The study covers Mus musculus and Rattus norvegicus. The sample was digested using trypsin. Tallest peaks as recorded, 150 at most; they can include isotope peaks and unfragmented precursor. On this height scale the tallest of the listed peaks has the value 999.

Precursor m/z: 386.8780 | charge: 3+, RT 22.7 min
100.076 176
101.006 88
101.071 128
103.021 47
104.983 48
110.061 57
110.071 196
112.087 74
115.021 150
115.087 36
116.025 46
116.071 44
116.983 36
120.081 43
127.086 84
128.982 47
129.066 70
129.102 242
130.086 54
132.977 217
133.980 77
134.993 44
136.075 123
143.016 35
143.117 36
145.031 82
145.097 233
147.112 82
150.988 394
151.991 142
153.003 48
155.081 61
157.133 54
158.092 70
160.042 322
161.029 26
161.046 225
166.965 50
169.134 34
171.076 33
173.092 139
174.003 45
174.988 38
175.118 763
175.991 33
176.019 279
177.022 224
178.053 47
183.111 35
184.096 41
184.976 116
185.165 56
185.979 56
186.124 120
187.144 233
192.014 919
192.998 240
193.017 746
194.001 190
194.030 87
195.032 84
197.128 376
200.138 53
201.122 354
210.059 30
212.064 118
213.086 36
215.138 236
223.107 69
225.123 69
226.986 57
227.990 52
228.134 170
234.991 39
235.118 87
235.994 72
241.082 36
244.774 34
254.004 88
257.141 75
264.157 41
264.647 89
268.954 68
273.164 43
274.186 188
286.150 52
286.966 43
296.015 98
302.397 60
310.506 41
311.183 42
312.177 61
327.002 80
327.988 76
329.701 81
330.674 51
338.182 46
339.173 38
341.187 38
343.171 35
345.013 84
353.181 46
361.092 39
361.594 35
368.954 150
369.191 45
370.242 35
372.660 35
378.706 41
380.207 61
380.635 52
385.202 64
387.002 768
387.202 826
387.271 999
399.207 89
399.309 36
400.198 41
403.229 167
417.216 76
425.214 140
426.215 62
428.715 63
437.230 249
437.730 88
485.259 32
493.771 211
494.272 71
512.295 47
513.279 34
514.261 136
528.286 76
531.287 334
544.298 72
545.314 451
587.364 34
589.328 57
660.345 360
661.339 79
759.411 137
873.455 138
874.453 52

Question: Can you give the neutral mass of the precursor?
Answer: 1157.612 Da, the result of (m/z minus 1.00728) times 3.

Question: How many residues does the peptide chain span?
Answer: It contains 10 residues.

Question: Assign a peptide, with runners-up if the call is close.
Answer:
1) ATLNVDKQNR, 99%

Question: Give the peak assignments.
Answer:
- Imm-Q, 101.071
- Imm-R-17, 112.087
- a(2), 145.097
- b(2)-18, 155.081
- y(1)-17, 158.092
- b(2), 173.092
- y(1), 175.118
- y(4)-17^2+, 264.647
- y(4)^2+, 273.164
- y(5)^2+, 330.674
- y(6)^2+, 380.207
- y(3)-18, 399.207
- y(3)-17, 400.198
- y(3), 417.216
- y(7)-17^2+, 428.715
- y(7)^2+, 437.230
- y(7)^2+ isotope, 437.730
- y(8)-17^2+, 485.259
- y(8)^2+, 493.771
- y(8)^2+ isotope, 494.272
- y(4)-17, 528.286
- y(9)^2+, 544.298
- y(4), 545.314
- y(5), 660.345
- y(5) isotope, 661.339
- y(6), 759.411
- y(7), 873.455
- y(7) isotope, 874.453